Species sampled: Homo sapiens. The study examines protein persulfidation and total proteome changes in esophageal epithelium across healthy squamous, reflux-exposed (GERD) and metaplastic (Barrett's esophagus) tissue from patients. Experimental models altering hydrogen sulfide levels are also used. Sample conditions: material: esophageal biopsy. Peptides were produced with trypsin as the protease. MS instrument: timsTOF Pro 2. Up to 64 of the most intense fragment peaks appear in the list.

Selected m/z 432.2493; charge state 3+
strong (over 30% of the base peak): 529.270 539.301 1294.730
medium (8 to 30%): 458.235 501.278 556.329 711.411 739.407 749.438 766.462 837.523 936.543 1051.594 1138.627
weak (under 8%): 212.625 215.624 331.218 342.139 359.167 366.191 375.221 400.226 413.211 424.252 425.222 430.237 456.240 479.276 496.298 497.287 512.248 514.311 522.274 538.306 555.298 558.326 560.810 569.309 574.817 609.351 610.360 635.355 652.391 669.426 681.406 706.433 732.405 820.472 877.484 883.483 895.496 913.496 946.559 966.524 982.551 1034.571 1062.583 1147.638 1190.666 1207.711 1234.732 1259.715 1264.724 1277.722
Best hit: SRDVAPLPQRR - 99%
Modified residues: none
Mass error: -0.4 ppm
Cleavages seen: 8 of 10
Neutral mass: 1293.726 Da
Identified fragments: precursor 1294.730; b5 529.270; y4-NH3 539.301; y4 556.329; y9 1051.594; b4 458.235; a7 711.411; y6 766.462; b7 739.407; a5 501.278; y6-NH3 749.438; y5-NH3 652.391; b3 359.167; y10-NH3 1190.666; b10^2 560.810; y7-NH3 820.472; y10 1207.711; a4 430.237; b3-NH3 342.139; b5-NH3 512.248; y9-NH3 1034.571; y2 331.218; y6-NH3^2 375.221